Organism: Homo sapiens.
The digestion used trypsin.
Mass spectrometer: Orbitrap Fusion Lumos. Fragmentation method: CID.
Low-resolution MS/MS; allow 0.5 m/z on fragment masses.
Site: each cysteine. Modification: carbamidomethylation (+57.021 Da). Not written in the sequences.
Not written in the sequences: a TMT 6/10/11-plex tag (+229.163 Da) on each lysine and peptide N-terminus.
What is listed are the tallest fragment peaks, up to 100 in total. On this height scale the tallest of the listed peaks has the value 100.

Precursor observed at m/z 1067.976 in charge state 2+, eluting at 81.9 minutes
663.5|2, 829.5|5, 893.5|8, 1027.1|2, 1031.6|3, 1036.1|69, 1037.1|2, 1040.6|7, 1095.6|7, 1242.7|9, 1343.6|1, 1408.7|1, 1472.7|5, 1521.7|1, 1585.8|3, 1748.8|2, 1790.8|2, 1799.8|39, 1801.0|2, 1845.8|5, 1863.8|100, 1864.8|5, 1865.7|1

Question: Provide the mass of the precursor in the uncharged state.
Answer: Neutral mass: 2133.937 Da; formula: (m/z − 1.00728) × 2.

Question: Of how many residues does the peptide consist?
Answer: It has 16 residues.

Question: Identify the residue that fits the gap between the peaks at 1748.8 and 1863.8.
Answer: The observed gap, 115.0, agrees with the residue mass of aspartate (D), 115.0.

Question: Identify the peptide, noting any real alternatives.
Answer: DASM[+15.9949]QDSDTFEIYDPR
Confidence in the match: 0.99
Competing matches: nothing close

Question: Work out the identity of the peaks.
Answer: 663.5 y5; 893.5 b6; 1040.6 y8; 1095.6 b8; 1242.7 y10; 1343.6 b10; 1472.7 b11; 1585.8 b12; 1748.8 b13; 1790.8 y15; 1845.8 b14-18; 1863.8 b14; 1864.8 b14 isotope

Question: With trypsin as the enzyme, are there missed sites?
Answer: Zero.